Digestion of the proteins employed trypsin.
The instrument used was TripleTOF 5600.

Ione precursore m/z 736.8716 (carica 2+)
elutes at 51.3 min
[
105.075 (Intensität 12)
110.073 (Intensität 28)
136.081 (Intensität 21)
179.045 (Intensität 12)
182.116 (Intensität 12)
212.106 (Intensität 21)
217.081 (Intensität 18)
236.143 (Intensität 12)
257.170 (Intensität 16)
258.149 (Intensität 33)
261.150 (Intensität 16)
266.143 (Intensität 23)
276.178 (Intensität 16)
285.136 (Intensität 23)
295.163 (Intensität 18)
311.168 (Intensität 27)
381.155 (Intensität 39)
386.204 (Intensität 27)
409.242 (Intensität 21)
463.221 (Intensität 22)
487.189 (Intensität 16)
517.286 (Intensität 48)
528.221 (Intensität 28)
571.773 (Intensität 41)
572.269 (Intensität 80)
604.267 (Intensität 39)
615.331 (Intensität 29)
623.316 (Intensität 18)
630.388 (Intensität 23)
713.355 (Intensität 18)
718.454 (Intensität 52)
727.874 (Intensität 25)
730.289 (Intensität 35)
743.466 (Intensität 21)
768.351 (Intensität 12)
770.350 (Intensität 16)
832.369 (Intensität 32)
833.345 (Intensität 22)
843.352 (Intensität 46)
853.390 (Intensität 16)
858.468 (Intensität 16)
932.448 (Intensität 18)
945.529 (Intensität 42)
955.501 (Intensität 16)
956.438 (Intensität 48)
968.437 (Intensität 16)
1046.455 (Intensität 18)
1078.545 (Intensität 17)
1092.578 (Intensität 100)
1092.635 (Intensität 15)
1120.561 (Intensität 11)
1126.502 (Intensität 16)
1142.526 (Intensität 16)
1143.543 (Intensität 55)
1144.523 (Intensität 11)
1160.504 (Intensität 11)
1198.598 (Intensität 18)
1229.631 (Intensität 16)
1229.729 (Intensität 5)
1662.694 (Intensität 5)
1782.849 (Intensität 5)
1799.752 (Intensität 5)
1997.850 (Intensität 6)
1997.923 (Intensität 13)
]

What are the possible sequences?
DQHFSDLILEQK (prob. 0.99)

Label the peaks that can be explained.
630.39 (y5), 743.47 (y6), 945.53 (y8), 1092.58 (y9), 1229.63 (y10), 615.33 (y10^2+), 381.16 (b3), 528.22 (b4), 730.29 (b6), 843.35 (b7), 956.44 (b8), 1198.60 (b10), 258.15 (y2-NH3), 386.20 (y3-H2O), 727.87 (p-H2O^2+), 463.22 (int(FSDL)), 110.07 (Imm-H)

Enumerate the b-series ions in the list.
b3, b4, b6, b7, b8 and b10.